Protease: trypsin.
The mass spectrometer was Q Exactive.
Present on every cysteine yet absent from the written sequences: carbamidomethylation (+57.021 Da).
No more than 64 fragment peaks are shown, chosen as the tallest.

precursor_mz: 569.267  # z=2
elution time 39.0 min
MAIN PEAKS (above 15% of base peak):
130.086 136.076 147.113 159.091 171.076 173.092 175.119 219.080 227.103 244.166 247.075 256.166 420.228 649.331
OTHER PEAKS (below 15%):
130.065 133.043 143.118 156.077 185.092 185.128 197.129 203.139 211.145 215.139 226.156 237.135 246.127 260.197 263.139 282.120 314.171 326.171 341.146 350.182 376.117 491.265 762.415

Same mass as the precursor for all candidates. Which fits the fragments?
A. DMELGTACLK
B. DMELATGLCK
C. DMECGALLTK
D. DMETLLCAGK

A fits best. The matched b and y ions number 8 for A, 6 for B, 4 for C and 4 for D.

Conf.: 0.99
Marked peaks: y1+ at 147.113 | y2+ at 260.197 | y3+ at 420.228 | y4+ at 491.265 | y6+ at 649.331 | y7+ at 762.415 | b2+ at 247.075 | b3+ at 376.117 | y1-NH3+ at 130.086 | a2+ at 219.080 | imm. C(cam) at 133.043